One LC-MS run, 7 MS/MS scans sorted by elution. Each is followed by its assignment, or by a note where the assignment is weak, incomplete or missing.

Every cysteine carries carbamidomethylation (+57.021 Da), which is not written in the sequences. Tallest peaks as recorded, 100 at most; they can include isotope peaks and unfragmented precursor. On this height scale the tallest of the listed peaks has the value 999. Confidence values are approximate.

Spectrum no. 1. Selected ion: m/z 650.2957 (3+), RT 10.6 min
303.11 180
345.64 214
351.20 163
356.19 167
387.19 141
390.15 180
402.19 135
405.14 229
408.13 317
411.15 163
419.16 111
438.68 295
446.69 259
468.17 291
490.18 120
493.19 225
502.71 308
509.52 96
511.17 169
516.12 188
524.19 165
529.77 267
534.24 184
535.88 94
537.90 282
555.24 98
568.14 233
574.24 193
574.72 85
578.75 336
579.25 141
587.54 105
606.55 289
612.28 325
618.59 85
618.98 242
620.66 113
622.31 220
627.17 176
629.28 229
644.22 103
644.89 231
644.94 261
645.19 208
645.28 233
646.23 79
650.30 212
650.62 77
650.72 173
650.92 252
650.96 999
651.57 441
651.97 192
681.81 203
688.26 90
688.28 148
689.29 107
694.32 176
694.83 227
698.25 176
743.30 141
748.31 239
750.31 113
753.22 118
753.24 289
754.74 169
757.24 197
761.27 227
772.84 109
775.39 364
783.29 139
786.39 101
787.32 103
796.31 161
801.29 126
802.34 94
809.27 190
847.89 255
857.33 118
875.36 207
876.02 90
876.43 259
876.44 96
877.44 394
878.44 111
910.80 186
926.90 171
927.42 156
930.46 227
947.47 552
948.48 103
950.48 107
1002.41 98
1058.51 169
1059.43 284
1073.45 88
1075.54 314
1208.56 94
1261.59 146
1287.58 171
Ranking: {"PSDHHNWQATLQNESGK": 0.99}
Matched intensity: 26%
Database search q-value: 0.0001
Fragment assignments: 947.47 -> y9, 775.39 -> y7, 578.75 -> b10-H2O^2, 1075.54 -> y10, 529.77 -> y10-NH3^2, 645.28 -> y6-NH3, 930.46 -> y9-NH3, 493.19 -> b8-NH3^2, 622.31 -> y11-H2O^2, 650.30 -> parent^3, 574.24 -> b5, 534.24 -> y5, 390.15 -> int(DHH), 1287.58 -> b11, 1058.51 -> y10-NH3, 356.19 -> int(LQN), 688.28 -> b6, 579.25 -> b10-NH3^2, 402.19 -> y4-H2O, 857.33 -> b7-NH3, 419.16 -> b4-H2O, 689.29 -> b6 13C, 948.48 -> y9 13C, 1002.41 -> b8, 876.44 -> y8, 1073.45 -> b9

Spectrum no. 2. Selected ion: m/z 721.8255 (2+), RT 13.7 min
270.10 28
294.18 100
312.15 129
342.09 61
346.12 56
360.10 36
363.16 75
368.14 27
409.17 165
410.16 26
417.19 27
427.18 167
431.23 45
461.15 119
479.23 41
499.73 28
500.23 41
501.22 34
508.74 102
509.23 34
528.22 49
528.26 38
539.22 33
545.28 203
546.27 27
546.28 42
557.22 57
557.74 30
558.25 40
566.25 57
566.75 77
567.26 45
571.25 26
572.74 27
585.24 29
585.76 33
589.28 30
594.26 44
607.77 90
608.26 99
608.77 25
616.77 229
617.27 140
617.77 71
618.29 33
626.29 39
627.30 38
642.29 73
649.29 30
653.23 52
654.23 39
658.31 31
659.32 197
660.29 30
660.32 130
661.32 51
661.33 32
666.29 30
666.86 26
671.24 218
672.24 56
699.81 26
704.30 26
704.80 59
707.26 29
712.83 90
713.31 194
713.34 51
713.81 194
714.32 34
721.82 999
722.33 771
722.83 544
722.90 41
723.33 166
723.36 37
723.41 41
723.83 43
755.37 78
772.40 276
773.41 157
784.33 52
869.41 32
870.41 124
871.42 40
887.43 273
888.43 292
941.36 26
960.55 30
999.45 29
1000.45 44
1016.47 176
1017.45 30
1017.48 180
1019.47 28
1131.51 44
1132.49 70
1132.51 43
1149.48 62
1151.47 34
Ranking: unassigned

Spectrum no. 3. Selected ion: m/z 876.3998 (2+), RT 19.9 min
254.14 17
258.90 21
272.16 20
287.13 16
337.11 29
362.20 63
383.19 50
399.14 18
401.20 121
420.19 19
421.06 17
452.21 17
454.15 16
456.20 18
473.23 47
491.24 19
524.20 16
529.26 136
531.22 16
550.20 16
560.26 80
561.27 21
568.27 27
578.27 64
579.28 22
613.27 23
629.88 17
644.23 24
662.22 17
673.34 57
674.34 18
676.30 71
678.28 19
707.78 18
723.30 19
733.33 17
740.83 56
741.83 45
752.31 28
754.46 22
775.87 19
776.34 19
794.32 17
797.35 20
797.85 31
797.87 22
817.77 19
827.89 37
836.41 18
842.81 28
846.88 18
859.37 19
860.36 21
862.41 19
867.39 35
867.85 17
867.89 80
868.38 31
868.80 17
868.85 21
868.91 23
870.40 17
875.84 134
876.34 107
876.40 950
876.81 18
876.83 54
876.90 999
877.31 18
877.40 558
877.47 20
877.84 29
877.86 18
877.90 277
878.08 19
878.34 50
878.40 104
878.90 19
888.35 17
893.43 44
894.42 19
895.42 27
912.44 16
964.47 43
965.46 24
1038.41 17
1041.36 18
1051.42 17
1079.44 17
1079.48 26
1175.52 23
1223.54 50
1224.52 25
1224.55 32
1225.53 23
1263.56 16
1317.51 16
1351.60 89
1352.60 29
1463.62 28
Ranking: {"TGIEQGSDAGYLS[Dehydrated]ESQK": 0.75, "TGIEQGSDAGYLSE[Dehydrated]SQK": 0.15}
Too few site-determining ions to place the modification firmly.
Fragment assignments under the best match: 876.90 -> parent^2 13C, 876.40 -> parent^2, 877.40 -> parent^2 13C2, 529.26 -> b5, 401.20 -> b4, 1351.60 -> y13, 560.26 -> y5, 867.89 -> parent-NH3^2, 676.30 -> y13^2, 362.20 -> y3, 673.34 -> y6, 740.83 -> y14^2, 383.19 -> b4-H2O, 1223.54 -> y12, 473.23 -> y4-H2O, 893.43 -> y8, 964.47 -> y9, 867.39 -> parent-H2O^2, 1224.55 -> y12 13C, 797.85 -> y15^2 13C, 1352.60 -> y13 13C, 1463.62 -> y14-NH3, 568.27 -> b6-H2O, 1079.48 -> y10, 1175.52 -> b12-NH3, 561.27 -> y5 13C, 272.16 -> b3, 797.35 -> y15^2, 859.37 -> b9, 491.24 -> y4, 836.41 -> y7, 1079.44 -> b11

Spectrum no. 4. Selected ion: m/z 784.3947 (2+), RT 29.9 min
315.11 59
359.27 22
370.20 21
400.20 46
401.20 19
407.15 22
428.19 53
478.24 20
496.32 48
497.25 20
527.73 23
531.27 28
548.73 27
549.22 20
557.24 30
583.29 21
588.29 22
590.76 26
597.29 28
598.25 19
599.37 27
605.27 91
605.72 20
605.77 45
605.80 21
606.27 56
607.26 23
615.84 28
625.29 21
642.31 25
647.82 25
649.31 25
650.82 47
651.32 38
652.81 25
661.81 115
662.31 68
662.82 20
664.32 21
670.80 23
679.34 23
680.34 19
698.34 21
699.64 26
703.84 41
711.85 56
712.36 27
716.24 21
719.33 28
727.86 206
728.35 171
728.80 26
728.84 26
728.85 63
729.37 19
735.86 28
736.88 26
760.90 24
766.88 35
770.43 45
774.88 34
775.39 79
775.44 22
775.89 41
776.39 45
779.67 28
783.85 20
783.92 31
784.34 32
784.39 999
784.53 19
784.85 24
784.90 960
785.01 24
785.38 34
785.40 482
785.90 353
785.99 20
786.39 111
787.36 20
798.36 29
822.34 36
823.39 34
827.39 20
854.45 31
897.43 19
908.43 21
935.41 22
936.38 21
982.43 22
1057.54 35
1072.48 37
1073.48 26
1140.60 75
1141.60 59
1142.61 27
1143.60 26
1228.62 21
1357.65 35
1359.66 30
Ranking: {"LPGCPCLHHHIVK": 0.99}
Matched intensity: 71%
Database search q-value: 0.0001
Fragment assignments: 784.39 -> parent^2, 784.90 -> parent^2 13C, 785.40 -> parent^2 13C2, 785.90 -> parent^2 13C3, 727.86 -> y12^2, 728.35 -> y12^2 13C, 661.81 -> b11^2, 605.27 -> b10^2, 775.39 -> parent-H2O^2, 1140.60 -> y9, 662.31 -> b11^2 13C, 728.85 -> y12^2 13C2, 1141.60 -> y9 13C, 606.27 -> b10^2 13C2, 428.19 -> b4, 496.32 -> y4, 650.82 -> y10^2, 400.20 -> a4, 605.77 -> b10^2 13C, 770.43 -> y6, 651.32 -> y10^2 13C, 1072.48 -> b9, 1357.65 -> y11, 798.36 -> b7, 719.33 -> y12-NH3^2, 1073.48 -> b9 13C, 652.81 -> b11-H2O^2, 642.31 -> y10-NH3^2, 527.73 -> b9-H2O^2, 679.34 -> y11^2, 670.80 -> y11-NH3^2, 359.27 -> y3, 935.41 -> b8, 662.82 -> b11^2 13C2, 401.20 -> a4 13C

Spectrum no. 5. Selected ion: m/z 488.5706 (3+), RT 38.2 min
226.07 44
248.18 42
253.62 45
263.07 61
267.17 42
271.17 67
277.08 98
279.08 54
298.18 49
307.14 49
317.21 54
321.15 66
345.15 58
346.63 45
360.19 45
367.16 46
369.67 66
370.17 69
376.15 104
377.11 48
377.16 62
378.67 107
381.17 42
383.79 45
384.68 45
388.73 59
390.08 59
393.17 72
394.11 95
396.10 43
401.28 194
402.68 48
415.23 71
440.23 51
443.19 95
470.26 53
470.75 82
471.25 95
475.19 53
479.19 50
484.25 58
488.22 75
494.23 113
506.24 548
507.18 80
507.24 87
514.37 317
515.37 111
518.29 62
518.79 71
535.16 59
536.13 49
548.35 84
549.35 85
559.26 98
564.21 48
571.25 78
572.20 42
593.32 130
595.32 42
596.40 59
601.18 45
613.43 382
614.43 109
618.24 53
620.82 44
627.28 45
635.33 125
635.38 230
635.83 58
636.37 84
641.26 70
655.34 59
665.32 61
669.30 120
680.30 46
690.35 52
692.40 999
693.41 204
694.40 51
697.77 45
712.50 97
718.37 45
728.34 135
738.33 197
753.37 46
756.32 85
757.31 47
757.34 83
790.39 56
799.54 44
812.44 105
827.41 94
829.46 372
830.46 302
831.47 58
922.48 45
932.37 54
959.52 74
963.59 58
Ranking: {"M[Oxidation]MDLQHGSLFLR": 0.50, "MM[Oxidation]DLQHGSLFLR": 0.45}
Too few site-determining ions to place the modification firmly.
Fragment assignments under the best match: 692.40 -> y6, 829.46 -> y7, 830.46 -> y7 13C, 635.38 -> y5, 693.41 -> y6 13C, 593.32 -> y10^2, 494.23 -> int(DLQH), 812.44 -> y7-NH3, 443.19 -> b4-CH4SO, 394.11 -> b3, 471.25 -> y8-NH3^2 13C, 548.35 -> y4, 470.75 -> y8-NH3^2, 507.18 -> b4, 571.25 -> b5-CH4SO, 415.23 -> y7^2, 271.17 -> y2-NH3, 831.47 -> y7 13C2, 279.08 -> b2, 470.26 -> y8-H2O^2, 479.19 -> a4

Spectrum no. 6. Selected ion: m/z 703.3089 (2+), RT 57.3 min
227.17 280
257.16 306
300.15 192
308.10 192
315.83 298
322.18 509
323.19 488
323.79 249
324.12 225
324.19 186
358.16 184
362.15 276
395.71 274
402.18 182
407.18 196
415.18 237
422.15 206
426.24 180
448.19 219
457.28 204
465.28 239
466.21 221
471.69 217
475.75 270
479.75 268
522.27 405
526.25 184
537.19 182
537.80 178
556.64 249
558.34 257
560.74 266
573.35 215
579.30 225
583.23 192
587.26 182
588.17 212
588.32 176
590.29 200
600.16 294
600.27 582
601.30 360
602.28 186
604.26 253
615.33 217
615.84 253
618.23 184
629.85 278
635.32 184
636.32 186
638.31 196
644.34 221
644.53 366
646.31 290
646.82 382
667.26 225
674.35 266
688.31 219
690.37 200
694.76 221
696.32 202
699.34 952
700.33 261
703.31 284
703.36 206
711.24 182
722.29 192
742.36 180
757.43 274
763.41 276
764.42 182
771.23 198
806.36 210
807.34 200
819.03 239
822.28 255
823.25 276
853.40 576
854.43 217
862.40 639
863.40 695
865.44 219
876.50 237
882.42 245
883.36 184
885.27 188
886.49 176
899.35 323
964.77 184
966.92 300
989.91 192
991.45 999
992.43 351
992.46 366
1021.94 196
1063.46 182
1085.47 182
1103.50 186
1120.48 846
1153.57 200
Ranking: {"N[Deamidated]AVEEYVYDFR": 0.95}
Matched intensity: 24%
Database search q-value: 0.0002
Fragment assignments: 991.45 -> y7, 699.34 -> y5, 1120.48 -> y8, 863.40 -> y6 13C, 862.40 -> y6, 600.27 -> y4, 322.18 -> y2, 992.46 -> y7 13C, 703.31 -> parent^2, 560.74 -> y8^2, 415.18 -> b4, 806.36 -> b7

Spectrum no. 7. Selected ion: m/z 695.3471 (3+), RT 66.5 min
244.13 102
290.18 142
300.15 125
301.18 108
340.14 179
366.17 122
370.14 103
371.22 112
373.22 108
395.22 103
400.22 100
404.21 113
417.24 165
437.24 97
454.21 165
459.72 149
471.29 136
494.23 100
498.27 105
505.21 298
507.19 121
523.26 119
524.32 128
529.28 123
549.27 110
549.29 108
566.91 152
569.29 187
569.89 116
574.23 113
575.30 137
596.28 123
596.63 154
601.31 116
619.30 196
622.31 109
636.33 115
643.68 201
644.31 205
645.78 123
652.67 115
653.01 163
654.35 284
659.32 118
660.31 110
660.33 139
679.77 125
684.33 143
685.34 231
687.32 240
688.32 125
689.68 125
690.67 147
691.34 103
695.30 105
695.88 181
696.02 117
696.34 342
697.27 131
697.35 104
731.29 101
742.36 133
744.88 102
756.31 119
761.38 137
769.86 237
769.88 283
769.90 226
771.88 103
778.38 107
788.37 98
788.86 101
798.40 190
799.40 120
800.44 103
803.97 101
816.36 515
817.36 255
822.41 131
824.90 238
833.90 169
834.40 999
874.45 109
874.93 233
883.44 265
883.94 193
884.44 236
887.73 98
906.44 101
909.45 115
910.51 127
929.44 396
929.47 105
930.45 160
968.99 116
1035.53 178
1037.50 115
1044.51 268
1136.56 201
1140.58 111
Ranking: {"FGIVEGLMTTVHSYTATQ[Deamidated]K": 0.50}
Fragment assignments: 834.40 -> y15^2, 769.88 -> y14^2, 874.93 -> y16-H2O^2, 1136.56 -> y10, 619.30 -> y11^2, 1035.53 -> y9, 417.24 -> b4, 459.72 -> y8-H2O^2, 761.38 -> y14-NH3^2, 689.68 -> parent-NH3^3, 968.99 -> y18^2, 549.29 -> y5

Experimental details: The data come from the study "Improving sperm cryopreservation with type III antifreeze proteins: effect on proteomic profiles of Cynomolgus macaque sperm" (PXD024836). Recorded for this sample: organism: Macaca fascicularis; material: sperm. The digest was prepared with trypsin. Tandem mass spectra were obtained on timsTOF Pro.